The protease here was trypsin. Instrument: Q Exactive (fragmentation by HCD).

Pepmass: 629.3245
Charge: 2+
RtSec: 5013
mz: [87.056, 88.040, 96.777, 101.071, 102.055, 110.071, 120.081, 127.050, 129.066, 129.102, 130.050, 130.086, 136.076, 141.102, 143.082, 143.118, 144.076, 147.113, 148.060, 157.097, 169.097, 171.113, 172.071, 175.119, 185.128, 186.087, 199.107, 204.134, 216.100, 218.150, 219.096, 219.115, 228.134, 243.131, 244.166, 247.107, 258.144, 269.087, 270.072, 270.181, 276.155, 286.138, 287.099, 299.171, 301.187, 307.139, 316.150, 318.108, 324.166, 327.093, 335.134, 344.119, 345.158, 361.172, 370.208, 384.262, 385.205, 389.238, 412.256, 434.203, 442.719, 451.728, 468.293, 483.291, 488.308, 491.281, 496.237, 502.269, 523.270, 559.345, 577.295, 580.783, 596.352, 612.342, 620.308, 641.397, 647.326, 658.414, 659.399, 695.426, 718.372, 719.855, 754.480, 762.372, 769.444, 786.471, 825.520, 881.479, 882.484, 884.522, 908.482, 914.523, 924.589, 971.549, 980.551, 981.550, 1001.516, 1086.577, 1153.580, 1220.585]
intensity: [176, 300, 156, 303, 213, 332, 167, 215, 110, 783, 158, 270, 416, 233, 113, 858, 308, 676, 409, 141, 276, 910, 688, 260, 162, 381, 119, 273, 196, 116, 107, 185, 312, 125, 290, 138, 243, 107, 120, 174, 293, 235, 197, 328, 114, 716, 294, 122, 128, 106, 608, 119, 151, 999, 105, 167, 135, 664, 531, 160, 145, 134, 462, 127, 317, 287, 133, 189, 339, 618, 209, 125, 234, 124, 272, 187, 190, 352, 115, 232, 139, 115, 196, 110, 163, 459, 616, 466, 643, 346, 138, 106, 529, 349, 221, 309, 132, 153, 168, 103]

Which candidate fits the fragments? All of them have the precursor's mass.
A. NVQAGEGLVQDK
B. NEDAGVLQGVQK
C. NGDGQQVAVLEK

NGDGQQVAVLEK, listed as C.

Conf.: 99%
Fragment matches:
* 87.06 = a1
* 88.04 = immonium D
* 101.07 = immonium Q
* 102.06 = immonium E
* 129.10 = y1-H2O
* 130.09 = y1-NH3
* 144.08 = a2
* 147.11 = y1
* 172.07 = b2
* 258.14 = y2-H2O
* 269.09 = b3-H2O
* 270.07 = b3-NH3
* 270.18 = int(VAV)
* 276.16 = y2
* 287.10 = b3
* 299.17 = int(QVA)
* 327.09 = b4-NH3
* 344.12 = b4
* 389.24 = y3
* 488.31 = y4
* 559.35 = y5
* 658.41 = y6
* 769.44 = y7-NH3
* 786.47 = y7
* 914.52 = y8
* 971.55 = y9
* 1086.58 = y10